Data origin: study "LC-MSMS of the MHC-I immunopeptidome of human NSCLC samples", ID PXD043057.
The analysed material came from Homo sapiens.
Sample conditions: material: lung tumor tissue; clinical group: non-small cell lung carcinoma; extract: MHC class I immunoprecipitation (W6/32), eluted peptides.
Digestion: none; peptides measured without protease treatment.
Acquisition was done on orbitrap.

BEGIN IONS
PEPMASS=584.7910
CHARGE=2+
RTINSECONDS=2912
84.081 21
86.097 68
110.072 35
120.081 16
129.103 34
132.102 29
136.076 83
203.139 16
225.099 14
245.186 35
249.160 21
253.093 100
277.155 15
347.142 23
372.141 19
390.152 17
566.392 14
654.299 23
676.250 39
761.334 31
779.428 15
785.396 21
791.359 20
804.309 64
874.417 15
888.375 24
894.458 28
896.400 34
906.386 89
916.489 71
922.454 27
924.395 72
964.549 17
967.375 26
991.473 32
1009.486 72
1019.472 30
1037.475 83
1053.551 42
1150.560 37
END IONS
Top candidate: DHHENKYLL (near certain)
Taxon: Homo sapiens | Order taken from the database: E4-K6
What each peak is: 84.081 = immonium K-NH3; 86.097 = immonium L/I; 110.072 = immonium H; 132.102 = y1; 136.076 = immonium Y; 225.099 = a2; 245.186 = y2; 249.160 = internal YL-CO; 253.093 = b2; 277.155 = internal YL; 372.141 = b3-H2O; 390.152 = b3; 761.334 = b6; 779.428 = y6; 896.400 = a7; 906.386 = b7-H2O; 916.489 = y7; 924.395 = b7; 1009.486 = a8; 1019.472 = b8-H2O; 1037.475 = b8; 1053.551 = y8